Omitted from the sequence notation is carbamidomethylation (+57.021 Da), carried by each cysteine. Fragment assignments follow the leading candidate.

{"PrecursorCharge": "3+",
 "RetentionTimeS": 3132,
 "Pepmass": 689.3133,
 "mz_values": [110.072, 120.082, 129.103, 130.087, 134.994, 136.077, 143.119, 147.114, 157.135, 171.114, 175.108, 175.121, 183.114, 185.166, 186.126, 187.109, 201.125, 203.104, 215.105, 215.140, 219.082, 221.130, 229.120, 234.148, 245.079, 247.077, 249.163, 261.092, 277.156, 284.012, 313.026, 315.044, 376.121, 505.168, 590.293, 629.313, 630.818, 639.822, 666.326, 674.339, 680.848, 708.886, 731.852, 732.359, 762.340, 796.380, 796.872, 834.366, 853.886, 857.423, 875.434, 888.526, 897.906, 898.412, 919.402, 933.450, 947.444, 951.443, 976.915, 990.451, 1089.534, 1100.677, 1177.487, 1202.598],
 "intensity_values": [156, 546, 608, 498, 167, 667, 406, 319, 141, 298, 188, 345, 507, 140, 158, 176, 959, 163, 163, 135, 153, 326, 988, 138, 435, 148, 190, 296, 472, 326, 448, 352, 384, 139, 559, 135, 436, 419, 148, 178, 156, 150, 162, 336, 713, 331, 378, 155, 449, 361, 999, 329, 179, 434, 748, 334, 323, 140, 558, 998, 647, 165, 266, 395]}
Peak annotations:
201.125  a2+
229.120  b2+
376.121  int. MDE
590.293  y5+
666.326  y12++
731.852  y13++
762.340  y7+
796.380  y14++
853.886  y15++
857.423  y8-H2O+
875.434  y8+
919.402  y16++
976.915  y17++
990.451  y9+
1089.534  y10+
1202.598  y11+
Best match: LDMDEMELVDLGDGRDKD (prob. 99%)
PTMs: none | Error: +9.7 ppm

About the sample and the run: Origin (species): Homo sapiens. Spectra were acquired by HCD fragmentation.